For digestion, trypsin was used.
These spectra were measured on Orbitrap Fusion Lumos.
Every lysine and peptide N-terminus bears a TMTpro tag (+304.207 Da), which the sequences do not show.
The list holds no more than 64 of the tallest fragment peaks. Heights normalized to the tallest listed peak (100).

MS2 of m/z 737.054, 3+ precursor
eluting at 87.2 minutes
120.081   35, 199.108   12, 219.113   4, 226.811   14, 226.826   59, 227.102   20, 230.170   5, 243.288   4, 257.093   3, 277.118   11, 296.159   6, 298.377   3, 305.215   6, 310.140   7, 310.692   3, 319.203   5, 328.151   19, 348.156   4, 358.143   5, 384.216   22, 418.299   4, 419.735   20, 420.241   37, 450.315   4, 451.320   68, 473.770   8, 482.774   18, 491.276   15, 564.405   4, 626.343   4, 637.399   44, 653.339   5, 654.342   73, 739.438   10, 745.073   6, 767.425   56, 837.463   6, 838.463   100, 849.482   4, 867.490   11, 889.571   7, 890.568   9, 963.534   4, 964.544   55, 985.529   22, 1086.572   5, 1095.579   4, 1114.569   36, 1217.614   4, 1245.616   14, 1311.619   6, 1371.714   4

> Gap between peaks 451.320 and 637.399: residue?
The residue mass of tryptophan (W) is 186.079, which matches the gap of 186.079.

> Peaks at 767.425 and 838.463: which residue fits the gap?
The step is 71.038; alanine (A) has residue mass 71.037 and matches it.

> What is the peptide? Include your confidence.
N(deam)AYIAFEMPETWK
Match probability: 0.99

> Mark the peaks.
120.081 (imm. F) | 199.108 (internal PE-28) | 219.113 (internal AF) | 227.102 (internal PE) | 277.118 (internal FE) | 305.215 (intact tag) | 310.140 (internal PET-18) | 310.692 (y(2)-17^2) | 319.203 (y(2)^2) | 328.151 (internal PET) | 348.156 (internal AFE) | 358.143 (internal EMP) | 420.241 (b(1)) | 451.320 (y(1)) | 473.770 (y(5)-18^2) | 482.774 (y(5)^2) | 491.276 (b(2)) | 626.343 (a(3)) | 637.399 (y(2)) | 654.342 (b(3)) | 767.425 (b(4)) | 838.463 (b(5)) | 849.482 (y(4)-18) | 867.490 (y(4)) | 964.544 (y(5)) | 985.529 (b(6)) | 1086.572 (a(7)) | 1095.579 (y(6)) | 1114.569 (b(7)) | 1217.614 (a(8)) | 1245.616 (b(8))

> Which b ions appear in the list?
b1, b2, b3, b4, b5, b6, b7 and b8.